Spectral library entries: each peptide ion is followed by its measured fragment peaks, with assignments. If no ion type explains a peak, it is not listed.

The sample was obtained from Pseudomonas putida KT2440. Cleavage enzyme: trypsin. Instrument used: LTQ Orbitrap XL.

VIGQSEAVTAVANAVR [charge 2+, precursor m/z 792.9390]
(801.454,100) [y8], (1187.635,69) [y12], (185.164,67) [a2], (971.566,53) [y10], (1372.716,50) [y14], (900.527,45) [y9], (213.159,39) [b2], (1100.604,29) [y11], (700.406,23) [y7], (530.301,15) [y5],
(629.372,12) [y6], (1355.699,5) [y14-17]
Assignment confidence: very strong

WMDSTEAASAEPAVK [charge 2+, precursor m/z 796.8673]
(414.272,100) [y4], (1275.604,77) [y13], (290.132,62) [a2], (159.091,60) [immonium W], (843.458,50) [y9], (701.385,36) [y7], (972.497,33) [y10], (772.417,32) [y8], (1160.578,22) [y12], (1073.556,15) [y11],
(318.126,14) [b2], (433.152,13) [b3], (1406.645,9) [y14]
Assignment confidence: very strong

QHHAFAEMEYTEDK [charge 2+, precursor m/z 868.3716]
(859.861,100) [precursor-17^2+], (859.362,71) [precursor-18^2+], (1470.624,45) [y12], (1333.565,44) [y11], (266.124,39) [b2], (1262.517,38) [y10], (248.114,35) [b2-18], (735.810,33) [y12^2+], (249.097,32) [b2-17], (386.154,26) [b3-17],
(262.138,23) [y2], (457.192,21) [b4-17], (403.182,20) [b3], (1115.452,15) [y9], (492.229,9) [y4], (385.171,8) [b3-18]
Assignment confidence: very strong